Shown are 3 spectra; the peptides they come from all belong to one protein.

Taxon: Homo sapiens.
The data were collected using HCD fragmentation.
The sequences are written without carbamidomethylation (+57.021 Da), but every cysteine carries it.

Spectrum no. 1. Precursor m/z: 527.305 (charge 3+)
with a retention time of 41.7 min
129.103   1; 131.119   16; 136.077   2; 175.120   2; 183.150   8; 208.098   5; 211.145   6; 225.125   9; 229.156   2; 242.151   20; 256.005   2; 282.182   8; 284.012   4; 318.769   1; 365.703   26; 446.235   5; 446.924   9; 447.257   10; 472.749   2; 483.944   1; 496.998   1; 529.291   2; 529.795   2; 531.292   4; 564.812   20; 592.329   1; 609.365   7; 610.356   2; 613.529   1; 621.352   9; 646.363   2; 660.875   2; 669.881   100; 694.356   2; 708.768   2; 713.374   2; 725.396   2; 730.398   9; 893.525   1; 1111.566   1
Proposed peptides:
  LQPLAIVDQRPSSR [0.99]
Assigned peaks: 669.881 [y_12²⁺], 365.703 [y_6²⁺], 564.812 [y_10²⁺], 242.151 [b_2], 447.257 [y_12³⁺ iso1], 446.924 [y_12³⁺], 730.398 [y_6], 621.352 [y_11²⁺], 225.125 [b_2-NH3], 282.182 [PLA internal], 183.150 [PL-CO internal], 609.365 [PLAIVD internal], 211.145 [PL internal], 446.235 [y_4], 175.120 [y_1], 713.374 [y_6-NH3], 725.396 [y_13-NH3²⁺], 472.749 [y_8²⁺], 660.875 [y_12-H2O²⁺], 529.795 [y_9²⁺ iso1], 529.291 [y_9²⁺]

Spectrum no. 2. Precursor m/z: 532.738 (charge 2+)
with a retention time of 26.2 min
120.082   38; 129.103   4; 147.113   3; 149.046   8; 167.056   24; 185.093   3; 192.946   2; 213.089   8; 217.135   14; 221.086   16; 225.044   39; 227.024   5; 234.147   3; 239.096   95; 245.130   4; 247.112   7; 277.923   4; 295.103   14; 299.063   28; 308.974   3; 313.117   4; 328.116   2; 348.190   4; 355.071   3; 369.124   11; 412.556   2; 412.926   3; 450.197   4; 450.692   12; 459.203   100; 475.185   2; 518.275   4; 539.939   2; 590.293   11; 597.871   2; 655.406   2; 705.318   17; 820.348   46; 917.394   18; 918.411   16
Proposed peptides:
  FPDDNQNSK [0.99]
Assigned peaks: 459.203 [y_8²⁺], 820.348 [y_7], 120.082 [imm F], 917.394 [y_8], 705.318 [y_6], 217.135 [a_2], 450.692 [y_8-NH3²⁺], 590.293 [y_5], 213.089 [PD internal], 245.130 [b_2], 450.197 [y_8-H2O²⁺], 348.190 [y_3], 129.103 [y_1-H2O], 147.113 [y_1], 185.093 [PD-CO internal], 234.147 [y_2], 475.185 [b_4], 328.116 [PDD internal]

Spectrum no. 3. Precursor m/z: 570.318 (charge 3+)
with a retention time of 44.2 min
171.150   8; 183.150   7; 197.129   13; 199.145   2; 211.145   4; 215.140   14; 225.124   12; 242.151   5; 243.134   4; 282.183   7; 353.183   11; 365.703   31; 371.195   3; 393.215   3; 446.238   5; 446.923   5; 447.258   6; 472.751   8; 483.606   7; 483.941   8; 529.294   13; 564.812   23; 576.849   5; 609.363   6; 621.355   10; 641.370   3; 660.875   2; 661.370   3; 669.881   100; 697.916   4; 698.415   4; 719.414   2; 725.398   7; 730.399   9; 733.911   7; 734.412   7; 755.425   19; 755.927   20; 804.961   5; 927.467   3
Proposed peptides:
  ELQPLAIVDQRPSSR [0.99]
Assigned peaks: 669.881 [y_12²⁺], 365.703 [y_6²⁺], 564.812 [y_10²⁺], 215.140 [a_2], 529.294 [y_9²⁺], 225.124 [b_2-H2O], 353.183 [b_3-H2O], 621.355 [y_11²⁺], 730.399 [y_6], 472.751 [y_8²⁺], 734.412 [y_13²⁺ iso1], 725.398 [y_13-NH3²⁺], 183.150 [PL-CO internal], 733.911 [y_13²⁺], 282.183 [PLA internal], 609.363 [PLAIVD internal], 447.258 [y_12³⁺ iso1], 446.238 [y_4], 446.923 [y_12³⁺], 242.151 [LQ internal], 211.145 [PL internal], 243.134 [b_2], 371.195 [b_3], 661.370 [y_12-NH3²⁺], 927.467 [y_8-NH3], 660.875 [y_12-H2O²⁺]

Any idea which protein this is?
Gap junction alpha-1 protein (GJA1, P17302).

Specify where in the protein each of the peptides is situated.
FPDDNQNSK (337-345), ELQPLAIVDQRPSSR (352-366), LQPLAIVDQRPSSR (353-366).

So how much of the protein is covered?
6% coverage, from 24 of 382 residues.